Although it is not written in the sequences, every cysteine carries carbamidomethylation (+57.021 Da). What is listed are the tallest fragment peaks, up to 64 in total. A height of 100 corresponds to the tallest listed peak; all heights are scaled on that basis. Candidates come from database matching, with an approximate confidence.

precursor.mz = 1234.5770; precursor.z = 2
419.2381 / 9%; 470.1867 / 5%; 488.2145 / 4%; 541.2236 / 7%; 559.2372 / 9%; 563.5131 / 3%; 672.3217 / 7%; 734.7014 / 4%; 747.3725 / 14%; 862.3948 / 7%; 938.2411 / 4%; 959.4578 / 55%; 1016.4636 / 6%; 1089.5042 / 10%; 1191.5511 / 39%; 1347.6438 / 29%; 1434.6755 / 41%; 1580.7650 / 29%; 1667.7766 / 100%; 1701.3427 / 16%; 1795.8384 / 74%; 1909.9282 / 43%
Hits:
- SAAEEALQSFSGVTMPN(+0.98)AEQPFR [fairly confident, 90%]
Modifications: deamidation on N17; Elemental formula: C106H162N28O38S; Bonds covered: 9 of 22; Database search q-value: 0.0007; Observed mass: 2467.139 Da
Fragment ions:
419.24 y3
470.19 b5-H2O
541.22 b6-H2O
559.24 b6
672.32 b7
747.37 y6
862.39 y7
959.46 y8
1016.46 b10-H2O
1191.55 y10
1347.64 y12
1434.68 y13
1909.93 y17

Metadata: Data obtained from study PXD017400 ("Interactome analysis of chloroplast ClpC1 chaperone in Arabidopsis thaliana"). Origin (species): Arabidopsis thaliana. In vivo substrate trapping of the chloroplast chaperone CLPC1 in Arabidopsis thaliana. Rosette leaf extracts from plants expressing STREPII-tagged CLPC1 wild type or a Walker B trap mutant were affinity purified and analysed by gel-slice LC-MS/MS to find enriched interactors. Experimental condition: material: rosette leaf, StrepTactin affinity eluate. Proteolytic enzyme: trypsin. Instrument: Q Exactive.